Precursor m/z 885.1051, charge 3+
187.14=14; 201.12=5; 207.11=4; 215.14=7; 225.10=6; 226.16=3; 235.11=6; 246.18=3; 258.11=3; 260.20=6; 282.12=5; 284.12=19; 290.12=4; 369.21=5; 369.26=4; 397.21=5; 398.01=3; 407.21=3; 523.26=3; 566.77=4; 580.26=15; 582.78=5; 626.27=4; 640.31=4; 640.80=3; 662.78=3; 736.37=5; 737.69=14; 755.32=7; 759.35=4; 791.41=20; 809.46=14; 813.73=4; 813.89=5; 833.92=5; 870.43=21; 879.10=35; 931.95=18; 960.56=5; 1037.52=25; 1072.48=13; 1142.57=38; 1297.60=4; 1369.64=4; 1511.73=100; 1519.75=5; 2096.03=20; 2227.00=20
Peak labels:
a2 187.14
FS-CO internal 207.11
b2 215.14
FS internal 235.11
b11++ 640.31
y6 791.41
b7-H2O 809.46
y13++ 813.89
precursor-H2O+++ 879.10
b16++ 931.95
b10 1142.57
y12 1511.73
y17 2096.03
Ranked matches:
1) TILDDLRAEDHFSVIDFNQNIR, carrying a sodium ion in place of a proton (+21.982 Da) at an undetermined site 40%
Neutral mass: 2652.293 Da

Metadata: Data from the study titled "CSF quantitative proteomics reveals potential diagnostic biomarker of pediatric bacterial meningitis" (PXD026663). Sample species: Homo sapiens. Proteins were cut into peptides with trypsin. Mass spectrometer: Q Exactive. Fragments with a clear isotope pattern were recalculated as singly charged ions.